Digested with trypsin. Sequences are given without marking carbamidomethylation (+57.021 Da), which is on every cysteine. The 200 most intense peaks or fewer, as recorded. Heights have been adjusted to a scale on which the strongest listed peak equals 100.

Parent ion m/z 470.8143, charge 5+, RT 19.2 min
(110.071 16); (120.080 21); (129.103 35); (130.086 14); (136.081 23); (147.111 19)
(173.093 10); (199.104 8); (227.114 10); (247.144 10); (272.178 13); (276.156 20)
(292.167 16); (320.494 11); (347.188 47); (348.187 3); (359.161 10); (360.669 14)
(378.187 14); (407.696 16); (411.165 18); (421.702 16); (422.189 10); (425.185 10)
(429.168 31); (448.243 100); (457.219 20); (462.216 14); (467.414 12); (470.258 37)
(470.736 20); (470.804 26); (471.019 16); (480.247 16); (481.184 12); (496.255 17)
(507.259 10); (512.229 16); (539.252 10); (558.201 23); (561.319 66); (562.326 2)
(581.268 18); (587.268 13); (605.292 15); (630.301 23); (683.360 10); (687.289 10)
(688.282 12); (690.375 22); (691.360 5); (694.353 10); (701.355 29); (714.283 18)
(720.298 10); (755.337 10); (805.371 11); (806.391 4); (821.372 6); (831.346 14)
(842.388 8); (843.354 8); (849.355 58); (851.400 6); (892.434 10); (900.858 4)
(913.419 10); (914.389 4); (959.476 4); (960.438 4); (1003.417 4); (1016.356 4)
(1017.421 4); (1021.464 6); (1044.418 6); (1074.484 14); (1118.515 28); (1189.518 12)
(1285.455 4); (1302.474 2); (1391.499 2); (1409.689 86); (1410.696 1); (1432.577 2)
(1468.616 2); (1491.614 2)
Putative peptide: KFGEENHAFESDGFHNNDKK
Chance of being right: 90%
Molecular formula: C102H144N30O35 | Precursor mass error: -2.5 ppm | Matched intensity: 25% | Neutral mass: 2349.035 Da | Order not fixed by the main ion series: K1-E4, N6-H7, F9-E10, G13-F14, H15-K19
Assignments: 110.07 -> H immonium | 120.08 -> F immonium | 129.10 -> y1-H2O | 130.09 -> y1-NH3 | 147.11 -> y1 | 320.49 -> y8 3+ | 378.19 -> y6 2+ | 421.70 -> b7 2+ | 457.22 -> b8 2+ | 462.22 -> b4 | 467.41 -> precursor-NH3 5+ | 480.25 -> y8 2+ | 481.18 -> int. HNND | 581.27 -> y10 2+ | 587.27 -> y15 3+ | 630.30 -> y16 3+ | 687.29 -> b6-H2O | 688.28 -> b6-NH3 | 842.39 -> b7 | 913.42 -> b8 | 959.48 -> y8 | 1074.48 -> y9 | 1189.52 -> b10 | 1491.61 -> y13-NH3